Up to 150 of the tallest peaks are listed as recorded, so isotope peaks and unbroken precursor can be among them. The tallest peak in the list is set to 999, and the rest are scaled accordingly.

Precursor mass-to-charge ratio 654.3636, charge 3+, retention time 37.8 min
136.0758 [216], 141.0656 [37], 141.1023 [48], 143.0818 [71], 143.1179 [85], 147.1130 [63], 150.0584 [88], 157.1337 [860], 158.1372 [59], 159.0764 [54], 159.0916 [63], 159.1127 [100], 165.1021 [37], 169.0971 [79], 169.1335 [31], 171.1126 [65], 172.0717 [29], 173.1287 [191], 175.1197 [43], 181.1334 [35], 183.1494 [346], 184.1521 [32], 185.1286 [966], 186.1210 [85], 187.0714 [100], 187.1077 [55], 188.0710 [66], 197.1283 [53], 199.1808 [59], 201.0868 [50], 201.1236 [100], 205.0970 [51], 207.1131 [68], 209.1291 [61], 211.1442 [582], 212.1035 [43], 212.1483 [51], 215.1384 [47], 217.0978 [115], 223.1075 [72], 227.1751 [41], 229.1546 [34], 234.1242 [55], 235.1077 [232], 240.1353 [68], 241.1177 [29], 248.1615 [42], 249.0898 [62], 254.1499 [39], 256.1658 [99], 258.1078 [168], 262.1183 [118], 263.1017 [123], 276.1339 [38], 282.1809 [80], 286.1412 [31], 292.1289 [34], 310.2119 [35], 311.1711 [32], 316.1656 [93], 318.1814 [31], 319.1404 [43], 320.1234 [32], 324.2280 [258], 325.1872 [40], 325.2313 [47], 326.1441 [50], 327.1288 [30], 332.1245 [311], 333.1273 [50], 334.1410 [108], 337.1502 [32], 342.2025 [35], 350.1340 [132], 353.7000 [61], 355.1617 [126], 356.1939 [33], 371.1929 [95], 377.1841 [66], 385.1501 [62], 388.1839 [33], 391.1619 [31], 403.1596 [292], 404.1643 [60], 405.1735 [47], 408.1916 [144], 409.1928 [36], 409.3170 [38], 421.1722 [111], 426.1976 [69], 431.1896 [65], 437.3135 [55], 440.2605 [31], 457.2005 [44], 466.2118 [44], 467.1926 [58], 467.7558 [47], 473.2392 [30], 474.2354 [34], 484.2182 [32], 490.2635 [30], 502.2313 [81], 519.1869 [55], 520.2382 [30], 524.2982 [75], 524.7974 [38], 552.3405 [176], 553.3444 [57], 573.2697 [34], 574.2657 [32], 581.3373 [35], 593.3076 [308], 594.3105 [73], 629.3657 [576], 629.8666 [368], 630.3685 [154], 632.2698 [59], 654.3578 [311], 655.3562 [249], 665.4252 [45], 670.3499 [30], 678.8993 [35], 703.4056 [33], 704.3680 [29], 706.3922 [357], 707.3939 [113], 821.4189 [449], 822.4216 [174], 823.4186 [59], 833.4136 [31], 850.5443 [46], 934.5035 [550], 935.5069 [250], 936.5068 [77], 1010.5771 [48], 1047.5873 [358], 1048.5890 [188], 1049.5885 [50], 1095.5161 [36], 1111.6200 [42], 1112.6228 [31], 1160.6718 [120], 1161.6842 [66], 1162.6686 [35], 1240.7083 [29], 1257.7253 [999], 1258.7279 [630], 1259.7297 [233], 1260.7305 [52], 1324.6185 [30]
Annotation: {"147.1130": "y(1)", "248.1615": "y(2)", "408.1916": "y(3)", "593.3076": "y(4)", "706.3922": "y(5)", "353.7000": "y(5)^2", "821.4189": "y(6)", "934.5035": "y(7)", "467.7558": "y(7)^2", "1047.5873": "y(8)", "524.2982": "y(8)^2", "1160.6718": "y(9)", "1257.7253": "y(10)", "629.3657": "y(10)^2", "678.8993": "y(11)^2", "185.1286": "b(2)", "256.1658": "b(3)", "371.1929": "b(4)", "704.3680": "b(7)", "391.1619": "y(3)-NH3", "1240.7083": "y(10)-NH3", "157.1337": "a(2)", "143.0818": "internal AA", "159.0764": "internal AD-CO", "159.1127": "internal SV-CO", "169.0971": "internal SV-H2O", "169.1335": "internal VP-CO", "183.1494": "internal PL-CO", "187.0714": "internal AD", "187.1077": "internal SV", "197.1283": "internal VP", "199.1808": "internal LI-CO", "207.1131": "internal FS-CO", "211.1442": "internal PL", "217.0978": "internal FS-H2O", "227.1751": "internal LI", "235.1077": "internal FS", "258.1078": "internal AAD", "263.1017": "internal DF", "310.2119": "internal VPL", "324.2280": "internal PLI", "332.1245": "internal DFS-H2O", "334.1410": "internal ADF", "342.2025": "internal IID", "350.1340": "internal DFS", "421.1722": "internal ADFS", "437.3135": "internal PLII", "552.3405": "internal PLIID", "574.2657": "internal DIK[+57.0215]C[+57.0215]", "665.4252": "internal PLIIDI", "158.1372": "a(2)+i", "184.1521": "internal PL-CO+i", "212.1483": "internal PL+i", "325.2313": "internal PLI+i", "333.1273": "internal DFS-H2O+i", "409.1928": "y(3)+i", "524.7974": "y(8)^2+i", "553.3444": "internal PLIID+i", "594.3105": "y(4)+i", "629.8666": "y(10)^2+i", "630.3685": "y(10)^2+2i", "707.3939": "y(5)+i", "822.4216": "y(6)+i", "823.4186": "y(6)+2i", "935.5069": "y(7)+i", "936.5068": "y(7)+2i", "1048.5890": "y(8)+i", "1049.5885": "y(8)+2i", "1161.6842": "y(9)+i", "1258.7279": "y(10)+i", "1259.7297": "y(10)+2i", "1260.7305": "y(10)+3i"}
Shortlist:
  LAADFSVPLIIDIK[+57.0215]C[+57.0215]TK: 90%
Modified residues: carbamidomethylation on K14 and carbamidomethylation on C15
Chemical formula: C89H149N21O26S
Mass error: -0.7 ppm
Matched intensity: 72%
Bond coverage: 14 of 16
Species: Homo sapiens
Observed mass: 1960.069 Da

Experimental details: Origin (species): Homo sapiens. Recorded for this sample: strain: HEK293T; material: cell lysate; genotype: overexpression of Flag-tagged CAD; treatment: HSV-1 infection. Proteins were digested with trypsin. Instrument: Q Exactive (fragmentation by HCD).